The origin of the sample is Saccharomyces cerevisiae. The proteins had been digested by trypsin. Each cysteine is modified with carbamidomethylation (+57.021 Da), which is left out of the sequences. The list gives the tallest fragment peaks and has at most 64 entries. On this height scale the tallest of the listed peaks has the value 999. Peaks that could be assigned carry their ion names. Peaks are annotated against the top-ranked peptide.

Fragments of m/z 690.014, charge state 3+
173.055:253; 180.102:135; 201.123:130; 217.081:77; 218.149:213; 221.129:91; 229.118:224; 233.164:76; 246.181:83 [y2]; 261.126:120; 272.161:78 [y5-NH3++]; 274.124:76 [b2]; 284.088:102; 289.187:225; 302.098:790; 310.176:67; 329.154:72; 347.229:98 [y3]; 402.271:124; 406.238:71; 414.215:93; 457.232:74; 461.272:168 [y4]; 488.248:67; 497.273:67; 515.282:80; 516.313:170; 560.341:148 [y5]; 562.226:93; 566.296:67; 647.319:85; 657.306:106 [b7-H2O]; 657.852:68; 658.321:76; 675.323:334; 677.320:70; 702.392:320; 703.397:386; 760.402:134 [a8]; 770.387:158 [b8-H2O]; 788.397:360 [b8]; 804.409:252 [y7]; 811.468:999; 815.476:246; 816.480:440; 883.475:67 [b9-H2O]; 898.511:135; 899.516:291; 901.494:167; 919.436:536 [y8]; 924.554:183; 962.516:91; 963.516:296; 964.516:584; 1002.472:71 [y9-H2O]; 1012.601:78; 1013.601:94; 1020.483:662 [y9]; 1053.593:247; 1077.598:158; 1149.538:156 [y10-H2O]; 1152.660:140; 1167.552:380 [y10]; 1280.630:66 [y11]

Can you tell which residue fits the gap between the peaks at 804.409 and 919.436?
Taking the difference yields 115.027, in agreement with aspartate (D), residue mass 115.027.

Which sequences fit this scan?
LCSGVTGLLFTDEDVNTVK - very strong, 99%

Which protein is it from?
Ribosome assembly factor MRT4 (MRT4, P33201), residues 95 to 113.

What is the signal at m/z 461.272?
m/z: 461.272 | Ion: y4 | Description: the last 4 residues (NTVK), charge 1+